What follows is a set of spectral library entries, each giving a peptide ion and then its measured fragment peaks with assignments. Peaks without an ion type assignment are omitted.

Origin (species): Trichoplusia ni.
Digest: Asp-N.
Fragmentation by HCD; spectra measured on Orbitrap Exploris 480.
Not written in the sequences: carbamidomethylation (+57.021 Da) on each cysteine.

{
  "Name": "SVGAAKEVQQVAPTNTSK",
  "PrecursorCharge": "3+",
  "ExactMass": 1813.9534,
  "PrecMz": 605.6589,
  "data": [[1073.57, 4, "y10"], [998.53, 5, "b10"], [945.50, 6, "y9"], [928.47, 7, "y9-NH3"], [870.47, 10, "b9"], [817.44, 12, "y8"], [814.93, 15, "y16++"], [750.91, 5, "y14++"], [742.41, 8, "b8"], [718.37, 37, "y7"], [647.34, 54, "y6"], [550.29, 6, "y5"], [449.24, 4, "y4"], [414.20, 5, "internal PTNT"], [335.19, 5, "y3"], [324.17, 8, "y6++"], [244.13, 5, "b3"], [234.14, 6, "y2"], [200.14, 3, "internal AK"], [187.11, 24, "b2"], [159.11, 100, "a2"], [147.11, 4, "y1"], [129.10, 24, "y1-H2O"], [129.07, 6, "internal GA"]]
}
Assignment confidence: 0.99

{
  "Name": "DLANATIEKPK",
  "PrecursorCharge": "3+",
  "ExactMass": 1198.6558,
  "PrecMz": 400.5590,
  "data": [[786.47, 11, "y7"], [715.44, 15, "y6"], [614.39, 19, "y5"], [501.30, 10, "y4"], [486.28, 5, "y9++"], [393.74, 4, "y7++"], [372.26, 10, "y3"], [258.15, 5, "internal EK"], [257.12, 5, "internal ANA"], [244.17, 23, "y2"], [240.13, 11, "internal EK-H2O"], [229.12, 13, "b2"], [226.16, 6, "y2-H2O"], [201.12, 100, "a2"], [186.09, 26, "internal AN"], [158.09, 8, "internal AN-CO"], [129.10, 20, "y1-H2O"]]
}
Assignment confidence: 0.99

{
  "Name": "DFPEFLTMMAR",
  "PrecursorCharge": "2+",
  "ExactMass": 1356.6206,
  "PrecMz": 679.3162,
  "data": [[1095.54, 62, "y9"], [998.48, 48, "y8"], [869.44, 100, "y7"], [722.37, 35, "y6"], [609.29, 51, "y5"], [548.27, 23, "y9++"], [539.27, 9, "y9-H2O++"], [508.24, 13, "y4"], [377.20, 8, "y3"], [374.17, 29, "internal FPE"], [246.16, 9, "y2"], [235.11, 57, "a2"], [227.10, 59, "internal PE"], [199.11, 32, "internal PE-CO"], [175.12, 13, "y1"], [120.08, 21, "imm(F)"]]
}
Assignment confidence: 0.99

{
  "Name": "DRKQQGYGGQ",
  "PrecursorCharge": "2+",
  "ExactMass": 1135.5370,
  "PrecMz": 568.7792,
  "data": [[990.48, 45, "b9"], [962.48, 12, "a9"], [933.46, 14, "b8"], [905.46, 10, "a8"], [876.43, 29, "b7"], [848.44, 33, "a7"], [713.37, 28, "b6"], [656.35, 29, "b5"], [628.35, 14, "a5"], [560.26, 24, "parent-NH3++"], [528.29, 15, "b4"], [511.26, 10, "y9++"], [495.74, 9, "b9++"], [481.20, 9, "y5"], [424.18, 15, "y4"], [272.14, 11, "b2"], [261.12, 25, "y3"], [255.11, 13, "b2-NH3"], [221.09, 15, "internal GY"], [204.10, 27, "y2"], [193.10, 15, "internal GY-CO"], [187.07, 19, "y2-NH3"], [147.08, 100, "y1"], [136.08, 34, "imm(Y)"], [130.05, 40, "y1-NH3"]]
}
Assignment confidence: 0.90

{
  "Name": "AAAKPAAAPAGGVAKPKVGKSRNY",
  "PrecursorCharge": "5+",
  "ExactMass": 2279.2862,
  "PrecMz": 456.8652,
  "data": [[1048.59, 41, "y9"], [886.00, 12, "y18++"], [823.44, 19, "y7"], [815.47, 47, "y16++ 13C"], [814.97, 38, "y16++"], [766.44, 79, "y15++"], [730.92, 69, "y14++"], [724.38, 30, "y6"], [702.41, 15, "y13++"], [652.38, 28, "b8"], [624.36, 30, "y11++"], [588.85, 10, "y10++"], [581.34, 86, "b7"], [567.32, 10, "y17+++"], [543.65, 100, "y16+++"], [524.80, 56, "y9++"], [511.30, 37, "y15+++"], [510.30, 34, "b6"], [487.62, 27, "y14+++"], [453.25, 14, "internal PAGGVA"], [439.27, 16, "b5"], [382.21, 18, "internal PAGGV"], [368.23, 13, "internal AAKP"], [311.17, 30, "internal PAAA"], [285.16, 14, "internal AGGV"], [240.13, 31, "internal PAA"], [226.16, 11, "internal KP"], [214.12, 12, "b3"], [200.14, 32, "internal AK"], [169.10, 47, "internal PA"], [143.08, 32, "b2"], [141.10, 49, "internal PA-CO"]]
}
Assignment confidence: 0.99